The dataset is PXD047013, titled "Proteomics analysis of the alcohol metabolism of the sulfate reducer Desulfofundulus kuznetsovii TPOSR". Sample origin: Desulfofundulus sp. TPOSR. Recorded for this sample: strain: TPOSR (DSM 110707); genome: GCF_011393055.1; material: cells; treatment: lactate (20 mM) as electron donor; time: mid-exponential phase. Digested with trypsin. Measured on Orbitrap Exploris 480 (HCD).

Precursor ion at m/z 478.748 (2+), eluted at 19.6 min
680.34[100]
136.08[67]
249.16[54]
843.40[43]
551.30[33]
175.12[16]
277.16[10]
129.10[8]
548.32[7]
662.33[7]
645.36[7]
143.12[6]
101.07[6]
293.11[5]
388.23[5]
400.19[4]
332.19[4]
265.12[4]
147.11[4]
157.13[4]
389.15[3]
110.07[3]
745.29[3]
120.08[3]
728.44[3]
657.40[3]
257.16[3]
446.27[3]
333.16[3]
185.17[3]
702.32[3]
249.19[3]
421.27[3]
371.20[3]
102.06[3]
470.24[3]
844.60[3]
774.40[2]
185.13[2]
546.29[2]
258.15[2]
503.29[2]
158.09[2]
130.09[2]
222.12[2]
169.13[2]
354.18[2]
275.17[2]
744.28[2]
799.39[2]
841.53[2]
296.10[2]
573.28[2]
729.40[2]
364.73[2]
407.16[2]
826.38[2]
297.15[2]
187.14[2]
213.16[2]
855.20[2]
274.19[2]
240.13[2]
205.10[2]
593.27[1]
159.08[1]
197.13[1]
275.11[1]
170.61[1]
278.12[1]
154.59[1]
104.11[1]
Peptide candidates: {"LYEYNVR": "very high, 99%"}
PTMs: none | Monoisotopic mass: 955.4763 Da | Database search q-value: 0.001 | Residues whose order the peaks leave open: none
Peak assignments:
y(1)	175.12
y(2)	274.19
y(3)	388.23
y(4)	551.30
y(5)	680.34
y(6)	843.40
b(2)	277.16
y(1)-NH3	158.09
y(2)-NH3	257.16
y(3)-NH3	371.20
y(5)-H2O	662.33
y(6)-NH3	826.38
a(2)	249.16
int. YE-CO	265.12
int. YE-H2O	275.11
int. YN	278.12
int. YE	293.11
int. EYN-H2O	389.15
int. EYN	407.16
imm. E	102.06
imm. Y	136.08